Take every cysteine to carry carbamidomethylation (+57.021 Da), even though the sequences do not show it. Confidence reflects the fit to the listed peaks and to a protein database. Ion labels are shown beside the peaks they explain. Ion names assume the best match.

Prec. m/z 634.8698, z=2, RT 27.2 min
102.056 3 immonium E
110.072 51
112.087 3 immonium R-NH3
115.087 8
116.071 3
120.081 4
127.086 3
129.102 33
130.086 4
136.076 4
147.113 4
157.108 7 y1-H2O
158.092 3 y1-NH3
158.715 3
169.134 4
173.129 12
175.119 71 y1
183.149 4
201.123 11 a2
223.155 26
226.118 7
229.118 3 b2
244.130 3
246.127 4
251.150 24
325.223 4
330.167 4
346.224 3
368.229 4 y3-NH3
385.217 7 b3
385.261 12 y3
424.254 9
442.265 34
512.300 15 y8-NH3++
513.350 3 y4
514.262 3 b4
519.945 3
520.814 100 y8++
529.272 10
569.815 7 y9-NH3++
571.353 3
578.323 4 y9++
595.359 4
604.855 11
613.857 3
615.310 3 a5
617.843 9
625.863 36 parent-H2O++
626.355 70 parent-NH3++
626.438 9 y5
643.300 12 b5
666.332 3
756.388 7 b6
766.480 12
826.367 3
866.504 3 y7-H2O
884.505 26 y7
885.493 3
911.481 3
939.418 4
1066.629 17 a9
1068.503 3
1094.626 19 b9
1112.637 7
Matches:
- LDREEIKPIR (confidence 99%)
Mods: none; Elemental formula: C55H97N17O17; Calculated monoisotopic mass: 1267.7248 Da; Error: +0.2 ppm; Matched intensity: 58%; Backbone bonds with an ion: 8 of 9; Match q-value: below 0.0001; Source protein: Carnitine O-palmitoyltransferase 1, liver isoform (CPT1A, P50416)
Further peaks fit a co-eluting peptide: SLEICHPQER [z=2] - b3 330.17, y4 529.27, y5 666.33, y6 826.37

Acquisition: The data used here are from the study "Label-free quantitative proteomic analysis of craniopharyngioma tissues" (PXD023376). Organism(s): Homo sapiens. Sample conditions: material: tumor tissue; clinical group: papillary craniopharyngioma. Proteolytic enzyme: trypsin. MS/MS on Q Exactive Plus, fragmentation by HCD.